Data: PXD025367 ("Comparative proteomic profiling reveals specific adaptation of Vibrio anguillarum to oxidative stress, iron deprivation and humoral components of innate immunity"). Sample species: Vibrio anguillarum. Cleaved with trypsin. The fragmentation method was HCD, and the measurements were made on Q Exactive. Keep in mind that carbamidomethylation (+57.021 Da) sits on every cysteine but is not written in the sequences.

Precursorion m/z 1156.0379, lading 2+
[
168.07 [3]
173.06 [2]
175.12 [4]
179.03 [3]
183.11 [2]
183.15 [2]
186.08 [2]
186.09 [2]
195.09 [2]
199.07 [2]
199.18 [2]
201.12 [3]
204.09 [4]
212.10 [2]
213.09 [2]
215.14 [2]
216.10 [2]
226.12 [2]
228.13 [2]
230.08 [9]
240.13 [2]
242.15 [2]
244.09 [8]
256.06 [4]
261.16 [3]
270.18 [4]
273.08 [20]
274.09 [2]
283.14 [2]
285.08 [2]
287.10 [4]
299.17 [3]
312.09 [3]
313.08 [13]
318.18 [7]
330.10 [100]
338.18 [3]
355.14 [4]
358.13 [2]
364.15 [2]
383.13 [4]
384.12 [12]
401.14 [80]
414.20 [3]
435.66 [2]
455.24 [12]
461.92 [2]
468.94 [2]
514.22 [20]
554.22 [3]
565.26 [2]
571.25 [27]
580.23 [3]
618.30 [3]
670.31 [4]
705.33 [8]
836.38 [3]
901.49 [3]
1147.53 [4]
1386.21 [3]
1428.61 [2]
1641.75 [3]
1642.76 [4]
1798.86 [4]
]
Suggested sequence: [+43.0058]-NDGALGVITDFTDIMSYHGNK, probability 90%
Modified residues: carbamylation on the N-terminus
Molecular formula: C99H151N27O35S
Precursor mass error: +1.1 ppm
Share of listed intensity explained: 80%
Observed mass: 2310.061 Da
Order not fixed by the main ion series: N1-D2, I8-I14, N20-K21
Assignments: internal DG (173.06), internal HG (195.09), internal IT (215.14), internal GAL (242.15), internal DGA (244.09), b2-NH3 (256.06), y2 (261.16), internal LGV (270.18), b2 (273.08), internal GALG (299.17), b3-H2O (312.09), b3-NH3 (313.08), y3 (318.18), b3 (330.10), internal TDF (364.15), b4-H2O (383.13), b4-NH3 (384.12), b4 (401.14), y4 (455.24), b5 (514.22), b6-NH3 (554.22), b6 (571.25), y5 (618.30), b7 (670.31), y6 (705.33), y7 (836.38), precursor-NH3++ (1147.53), y14 (1641.75), y14 M+1 (1642.76)